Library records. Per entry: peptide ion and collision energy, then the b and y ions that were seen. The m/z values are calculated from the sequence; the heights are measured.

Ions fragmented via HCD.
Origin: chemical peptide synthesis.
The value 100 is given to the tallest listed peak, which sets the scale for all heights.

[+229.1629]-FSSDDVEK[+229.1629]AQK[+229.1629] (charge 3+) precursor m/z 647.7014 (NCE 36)
[376.2757,38] "y1"
[377.2386,34] "b1"
[464.2707,14] "b2"
[466.8183,46] "y4 2+"
[504.3343,27] "y2"
[531.3396,16] "y5 2+"
[551.3027,5] "b3"
[575.3714,37] "y3"
[580.8738,100] "y6 2+"
[638.3873,57] "y7 2+"
[666.3297,51] "b4"
[683.8664,26] "b8 2+"
[695.9008,7] "y8 2+"
[719.3849,16] "b9 2+"
[739.4167,13] "y9 2+"
[781.3566,87] "b5"
[782.9328,40] "y10 2+"
[880.4250,13] "b6"
[932.6293,7] "y4"
[1009.4676,21] "b7"
[1160.7404,1] "y6"
[1275.7672,1] "y7"
[1366.7255,2] "b8"
[1437.7626,1] "b9"

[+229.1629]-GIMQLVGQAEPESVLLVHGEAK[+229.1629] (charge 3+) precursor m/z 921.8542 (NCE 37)
[287.1917,7] "b1"
[376.2757,28] "y1"
[385.7216,39] "y5 2+"
[400.2757,13] "b2"
[435.2558,7] "y6 2+"
[447.3128,31] "y2"
[491.7978,5] "y7 2+"
[531.3162,15] "b3"
[548.3398,7] "y8 2+"
[576.3555,18] "y3"
[633.3769,100] "y4"
[641.3900,3] "y10 2+"
[659.3748,48] "b4"
[754.4377,8] "y12 2+"
[770.4358,92] "y5"
[772.4589,63] "b5"
[854.4776,2] "y14 2+"
[869.5042,37] "y6"
[871.5273,58] "b6"
[928.5488,18] "b7"
[982.5883,20] "y7"
[1056.6073,23] "b8"
[1095.6724,13] "y8"
[1127.6444,22] "b9"
[1194.7407,2] "y9"
[1256.6870,68] "b10"
[1281.7728,4] "y10"
[1482.7823,2] "b12"
[1507.8682,9] "y12"
[1569.8145,2] "b13"

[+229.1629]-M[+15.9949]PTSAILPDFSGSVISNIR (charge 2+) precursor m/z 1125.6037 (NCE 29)
[175.1190,8] "y1"
[377.2056,54] "b1"
[733.3752,15] "b5"
[845.4839,15] "y8"
[846.4592,23] "b6"
[959.5433,38] "b7"
[1079.5844,69] "y10"
[1171.6230,15] "b9"
[1291.6641,100] "y12"
[1404.7482,38] "y13"
[1405.7235,23] "b11"
[1462.7449,31] "b12"
[1517.8323,23] "y14"
[1588.8694,15] "y15"
[1675.9014,15] "y16"
[1874.0018,62] "y18"

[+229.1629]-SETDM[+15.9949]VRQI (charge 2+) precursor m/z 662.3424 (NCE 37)
[132.1019,5] "y1"
[260.1605,38] "y2"
[317.2022,67] "b1"
[416.2616,38] "y3"
[446.2448,100] "b2"
[515.3300,52] "y4"
[532.7658,95] "b7 2+"
[547.2925,52] "b3"
[596.7951,33] "b8 2+"
[777.3923,10] "y6"
[809.3549,81] "b5"
[878.4400,19] "y7"
[908.4233,29] "b6"
[1007.4826,14] "y8"

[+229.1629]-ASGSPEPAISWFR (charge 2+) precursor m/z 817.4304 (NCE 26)
[175.1190,36] "y1"
[301.2073,57] "b1"
[322.1874,5] "y2"
[388.2393,27] "b2"
[445.2608,16] "b3"
[508.2667,6] "y3"
[532.2928,74] "b4"
[595.2987,16] "y4"
[708.3828,4] "y5"
[758.3882,100] "b6"
[779.4199,2] "y6"
[876.4727,70] "y7"
[926.4781,14] "b8"
[1005.5153,2] "y8"
[1039.5621,19] "b9"
[1102.5680,33] "y9"
[1126.5941,10] "b10"
[1246.6215,10] "y11"
[1312.6735,4] "b11"
[1333.6536,24] "y12"
[1459.7419,9] "b12"

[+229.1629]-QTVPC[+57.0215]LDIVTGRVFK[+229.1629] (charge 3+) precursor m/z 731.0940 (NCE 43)
[120.0811,23] "imm. F"
[358.2288,83] "b1"
[376.2757,100] "y1"
[459.2765,92] "b2"
[468.7950,5] "y6 2+"
[523.3442,32] "y2"
[558.3448,88] "b3"
[574.8713,19] "y8 2+"
[622.4125,22] "y3"
[632.3848,6] "y9 2+"
[815.4283,14] "b5"
[817.4685,20] "y12 2+"
[936.5828,6] "y6"
[1035.6512,11] "y7"
[1043.5393,18] "b7"
[1148.7354,15] "y8"
[1263.7622,4] "y9"
[1633.9297,17] "y12"

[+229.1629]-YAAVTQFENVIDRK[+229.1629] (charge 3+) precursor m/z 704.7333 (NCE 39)
[266.6920,51] "y2 2+"
[376.2757,100] "y1"
[380.7476,2] "y4 2+"
[393.2336,20] "b1"
[430.2818,2] "y5 2+"
[464.2707,22] "b2"
[487.3032,20] "y6 2+"
[532.3768,14] "y2"
[535.3077,27] "b3"
[551.8245,2] "y7 2+"
[625.3588,4] "y8 2+"
[634.3762,31] "b4"
[647.4038,3] "y3"
[689.3880,6] "y9 2+"
[735.4238,12] "b5"
[739.9119,9] "y10 2+"
[760.4879,4] "y4"
[789.4460,5] "y11 2+"
[824.9647,7] "y12 2+"
[859.5563,2] "y5"
[860.4832,14] "y13 2+"
[863.4824,13] "b6"
[973.5992,3] "y6"
[1010.5508,5] "b7"
[1102.6418,3] "y7"
[1139.5934,4] "b8"
[1249.7102,3] "y8"

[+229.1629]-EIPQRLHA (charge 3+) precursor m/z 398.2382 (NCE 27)
[227.1139,14] "y2"
[340.1979,5] "y3"
[361.2088,24] "y6 2+"
[427.2583,100] "b5 2+"
[472.2969,58] "b2"
[483.8003,92] "b6 2+"
[496.2990,7] "y4"
[552.3298,55] "b7 2+"
[624.3576,12] "y5"
[697.4082,3] "b4"
[721.4104,19] "y6"

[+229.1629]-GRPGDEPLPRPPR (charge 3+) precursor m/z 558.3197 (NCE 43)
[175.1190,42] "y1"
[222.1500,7] "b2 2+"
[287.1917,7] "b1"
[299.1871,6] "b4 2+"
[311.6928,16] "y5 2+"
[356.7006,100] "b5 2+"
[369.2245,30] "y3"
[416.7612,65] "y7 2+"
[421.2219,25] "b6 2+"
[443.2928,8] "b2"
[469.7483,10] "b7 2+"
[481.2825,22] "y8 2+"
[526.2903,16] "b8 2+"
[615.8331,14] "y11 2+"
[622.3784,18] "y5"
[712.3940,35] "b5"
[841.4365,12] "b6"

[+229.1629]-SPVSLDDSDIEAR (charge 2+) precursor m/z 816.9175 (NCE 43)
[175.1190,70] "y1"
[246.1561,100] "y2"
[317.2022,65] "b1"
[375.1987,10] "y3"
[403.1880,2] "y7 2+"
[414.2550,5] "b2"
[488.2827,76] "y4"
[513.3234,24] "b3"
[600.3555,28] "b4"
[603.3097,4] "y5"
[690.3417,43] "y6"
[713.4395,5] "b5"
[805.3687,24] "y7"
[828.4664,9] "b6"
[920.3956,5] "y8"
[943.4934,7] "b7"
[1033.4796,2] "y9"
[1120.5117,5] "y10"
[1145.5524,11] "b9"
[1219.5801,2] "y11"
[1316.6328,5] "y12"

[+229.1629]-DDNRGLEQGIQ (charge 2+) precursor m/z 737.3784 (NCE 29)
[147.0764,74] "y1"
[260.1605,12] "y2"
[317.1819,5] "y3"
[345.1971,30] "b1"
[394.1984,6] "b5 2+"
[445.2405,7] "y4"
[450.7485,8] "y8 2+"
[460.2241,100] "b2"
[515.2618,42] "b7 2+"
[565.2834,8] "y10 2+"
[574.2670,6] "b3"
[579.2911,29] "b8 2+"
[607.8018,83] "b9 2+"
[664.3438,70] "b10 2+"
[730.3681,7] "b4"
[744.3887,1] "y7"
[787.3896,1] "b5"
[900.4736,4] "b6"
[1014.5327,40] "y9"
[1029.5162,7] "b7"
[1129.5596,11] "y10"
[1157.5748,3] "b8"
[1214.5963,7] "b9"
[1327.6804,4] "b10"

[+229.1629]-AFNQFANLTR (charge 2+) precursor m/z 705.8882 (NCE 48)
[175.1190,86] "y1"
[276.1666,16] "y2"
[301.2073,100] "b1"
[389.2507,9] "y3"
[425.2325,1] "y7 2+"
[448.2757,59] "b2"
[503.2936,7] "y4"
[562.3187,55] "b3"
[574.3307,8] "y5"
[690.3773,60] "b4"
[721.3992,5] "y6"
[837.4457,11] "b5"
[849.4577,2] "y7"
[908.4828,6] "b6"
[963.5007,2] "y8"
[1022.5257,3] "b7"
[1110.5691,2] "y9"